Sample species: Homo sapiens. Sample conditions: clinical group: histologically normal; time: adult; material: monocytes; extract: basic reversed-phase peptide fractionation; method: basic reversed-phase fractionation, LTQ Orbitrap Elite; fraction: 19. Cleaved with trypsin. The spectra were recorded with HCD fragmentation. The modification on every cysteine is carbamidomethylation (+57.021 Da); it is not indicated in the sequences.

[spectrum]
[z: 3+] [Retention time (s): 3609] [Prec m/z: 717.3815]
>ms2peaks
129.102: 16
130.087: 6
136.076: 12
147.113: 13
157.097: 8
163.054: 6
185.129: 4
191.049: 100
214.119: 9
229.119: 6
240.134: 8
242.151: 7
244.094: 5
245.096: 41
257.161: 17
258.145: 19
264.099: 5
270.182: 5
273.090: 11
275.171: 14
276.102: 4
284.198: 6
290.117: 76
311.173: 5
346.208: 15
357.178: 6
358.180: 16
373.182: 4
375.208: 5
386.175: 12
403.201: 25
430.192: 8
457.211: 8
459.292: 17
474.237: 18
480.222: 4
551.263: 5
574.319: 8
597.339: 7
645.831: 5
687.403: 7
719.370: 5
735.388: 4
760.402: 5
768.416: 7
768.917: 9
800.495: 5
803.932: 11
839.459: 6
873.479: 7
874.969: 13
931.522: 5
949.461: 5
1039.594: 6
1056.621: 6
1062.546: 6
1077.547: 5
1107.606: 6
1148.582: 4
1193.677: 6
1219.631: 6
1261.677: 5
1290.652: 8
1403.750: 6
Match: (ac)-M(ox)VLAAAGGVEHQQLLDLAQK - 0.99
PTMs: acetylation on the N-terminus and oxidation on M1
Elemental formula: C93H156N26O30S
Theoretical neutral mass: 2149.1201 Da
Backbone bonds with an ion: 14 of 19
Protein: Cytochrome b-c1 complex subunit 1, mitochondrial (UQCRC1, P31930)
Location: 229-248
Protein's organism: Homo sapiens
Neutral mass: 2149.123 Da
Order taken from the database: M1-V2, G7-E10
Labelled peaks:
* 147.113 = y1 +K
* 275.171 = y2 +Q
* 346.208 = y3 +A
* 459.292 = y4 +L
* 574.319 = y5 +D
* 687.403 = y6 +L
* 800.495 = y7 +L
* 1056.621 = y9 +QQ
* 1193.677 = y10 +H
* 597.339 = y10²⁺
* 768.416 = y14²⁺
* 803.932 = y15²⁺ +A
* 839.459 = y16²⁺ +A
* 874.969 = y17²⁺ +A
* 931.522 = y18²⁺ +L
* 129.102 = y1-H2O
* 130.087 = y1-NH3
* 257.161 = y2-H2O
* 258.145 = y2-NH3
* 1039.594 = y9-NH3
* 1403.750 = y12-H2O
* 214.119 = internal AAA
* 284.198 = internal VLA
* 768.917 = y14²⁺ M+1